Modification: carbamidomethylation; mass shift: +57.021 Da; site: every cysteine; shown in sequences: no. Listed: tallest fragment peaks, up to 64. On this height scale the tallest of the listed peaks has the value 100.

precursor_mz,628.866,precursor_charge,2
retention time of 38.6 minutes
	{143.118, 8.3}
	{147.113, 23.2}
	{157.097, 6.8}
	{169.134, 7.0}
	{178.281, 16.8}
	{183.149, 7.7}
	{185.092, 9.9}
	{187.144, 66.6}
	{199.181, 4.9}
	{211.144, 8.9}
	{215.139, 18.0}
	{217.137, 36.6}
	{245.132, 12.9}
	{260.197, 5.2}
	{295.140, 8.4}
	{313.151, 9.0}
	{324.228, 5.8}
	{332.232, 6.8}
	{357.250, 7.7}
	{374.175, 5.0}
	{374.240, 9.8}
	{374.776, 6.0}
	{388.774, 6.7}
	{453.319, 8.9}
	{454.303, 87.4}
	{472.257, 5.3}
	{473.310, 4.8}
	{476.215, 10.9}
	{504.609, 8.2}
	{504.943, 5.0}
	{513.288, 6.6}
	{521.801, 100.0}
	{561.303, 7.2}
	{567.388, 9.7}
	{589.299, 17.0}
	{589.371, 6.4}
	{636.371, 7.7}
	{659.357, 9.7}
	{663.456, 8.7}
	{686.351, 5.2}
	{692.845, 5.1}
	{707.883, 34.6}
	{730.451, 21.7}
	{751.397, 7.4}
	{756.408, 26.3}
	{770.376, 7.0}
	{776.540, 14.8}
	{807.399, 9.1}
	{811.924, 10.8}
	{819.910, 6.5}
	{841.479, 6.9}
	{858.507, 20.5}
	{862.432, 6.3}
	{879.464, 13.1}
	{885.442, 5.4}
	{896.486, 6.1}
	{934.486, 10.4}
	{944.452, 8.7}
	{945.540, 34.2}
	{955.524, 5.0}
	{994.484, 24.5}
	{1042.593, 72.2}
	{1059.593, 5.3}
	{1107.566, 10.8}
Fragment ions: y(1) +K 147.113, y(2) +I 260.197, y(3) +P 357.250, y(4) +P 454.303, y(5) +L 567.388, y(6) +Y 730.451, y(7) +Q 858.507, y(8) +S 945.540, y(9) +P 1042.593, y(9) 2+ 521.801, b(2) +TL 215.139, y(7)-NH3 841.479, y(9)-NH3 2+ 513.288, a(2) 187.144, internal-PS-CO 157.097, internal-LP-CO 183.149, internal-PS 185.092, internal-LP 211.144, internal-PSQ-H2O 295.140, internal-PSQ 313.151, internal-PSQY 476.215, internal-PSQYL 589.299, internal-PSQYLP 686.351
Proposed peptide: TLPSQYLPPIK [99%]
Molecular formula: C60H97N13O16 | Bond coverage: 9 of 10 | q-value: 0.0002 | Organism: Homo sapiens | Neutral mass: 1255.717 Da | Residues the ladder does not order: T1-L2

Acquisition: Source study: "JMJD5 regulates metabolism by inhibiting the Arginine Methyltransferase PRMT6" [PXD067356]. The study's record names Homo sapiens and Mus musculus. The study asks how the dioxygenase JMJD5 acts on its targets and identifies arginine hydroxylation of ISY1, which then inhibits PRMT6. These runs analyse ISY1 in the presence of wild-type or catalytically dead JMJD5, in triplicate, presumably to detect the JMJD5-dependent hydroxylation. Sample details: genotype: JMJD5 wild type. Protease used: trypsin. Mass spectrometer: Orbitrap Fusion Lumos. Fragmentation method: HCD.